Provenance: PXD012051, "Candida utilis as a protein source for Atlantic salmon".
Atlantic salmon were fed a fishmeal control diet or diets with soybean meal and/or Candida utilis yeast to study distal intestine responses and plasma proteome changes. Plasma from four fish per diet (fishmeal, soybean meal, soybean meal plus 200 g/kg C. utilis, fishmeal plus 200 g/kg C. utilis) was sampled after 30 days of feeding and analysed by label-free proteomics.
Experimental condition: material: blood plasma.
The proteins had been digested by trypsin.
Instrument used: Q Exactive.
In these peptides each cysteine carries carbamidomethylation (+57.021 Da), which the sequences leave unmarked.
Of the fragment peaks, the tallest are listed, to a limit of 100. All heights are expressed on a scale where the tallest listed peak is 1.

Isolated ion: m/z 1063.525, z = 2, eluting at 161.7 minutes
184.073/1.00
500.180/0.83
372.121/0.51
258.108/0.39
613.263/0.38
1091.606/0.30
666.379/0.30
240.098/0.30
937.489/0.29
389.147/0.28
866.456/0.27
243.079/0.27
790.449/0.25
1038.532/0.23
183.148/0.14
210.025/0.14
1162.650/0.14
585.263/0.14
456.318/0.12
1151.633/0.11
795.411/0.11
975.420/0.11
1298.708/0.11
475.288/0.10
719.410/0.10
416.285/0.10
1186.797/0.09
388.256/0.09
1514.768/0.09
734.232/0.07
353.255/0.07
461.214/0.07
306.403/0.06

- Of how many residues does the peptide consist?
  Number of residues: 19.

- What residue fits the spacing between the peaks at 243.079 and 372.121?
  The observed gap, 129.042, agrees with the residue mass of glutamate (E), 129.043.

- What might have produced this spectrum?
  (-17.03)-QMEQISQFLTAAESYGVIK
Posterior probability: 99%

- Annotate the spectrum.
  y4 (416.285), y6 (666.379), y8 (866.456), y9 (937.489), y10 (1038.532), y11 (1151.633), y12 (1298.708), b2 (243.079), b3 (372.121), b4 (500.180), b5 (613.263), b8 (975.420), a5 (585.263), internal-EQ-H2O (240.098), internal-EQ (258.108), internal-MEQ (389.147)

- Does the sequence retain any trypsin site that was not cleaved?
  Zero missed sites.